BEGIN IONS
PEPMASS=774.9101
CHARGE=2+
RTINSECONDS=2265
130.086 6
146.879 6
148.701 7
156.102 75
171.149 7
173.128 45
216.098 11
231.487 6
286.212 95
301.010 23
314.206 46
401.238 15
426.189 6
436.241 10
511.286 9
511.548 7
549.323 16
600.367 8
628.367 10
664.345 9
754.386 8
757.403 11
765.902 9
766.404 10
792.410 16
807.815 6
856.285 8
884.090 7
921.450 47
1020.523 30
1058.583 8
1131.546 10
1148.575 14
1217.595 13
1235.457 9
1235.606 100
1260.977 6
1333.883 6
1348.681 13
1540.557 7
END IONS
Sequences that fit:
- K[Lactyl]LSQVEQDLSTTK: 90%
Modified residues: lactylation on K1; Calculated mass: 1547.8043 Da; Error: +0.9 ppm; Explained intensity: 73%; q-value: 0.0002; Precursor neutral mass: 1547.806 Da; Order taken from the database: S10-K13
Peaks accounted for: 1235.606 is y11 | 286.212 is a2 | 921.450 is y8 | 314.206 is b2 | 173.128 is a1 | 1020.523 is y9 | 792.410 is y7 | 549.323 is y5 | 401.238 is b3 | 1148.575 is y10 | 1217.595 is y11-H2O | 1348.681 is y12 | 216.098 is internal SQ | 757.403 is b6 | 1131.546 is y10-NH3 | 766.404 is precursor-NH3++ | 436.241 is y4 | 628.367 is b5 | 511.286 is b4-H2O | 765.902 is precursor-H2O++ | 664.345 is y6 | 600.367 is a5 | 130.086 is y1-NH3

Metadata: The sample comes from Frankliniella sp. BIOUG14947-G11. The sample: material: whole insect; extract: anti-lactyllysine immunoaffinity enrichment. Proteins were proteolysed with trypsin. The instrument was Q Exactive HF, and the fragmentation method was HCD.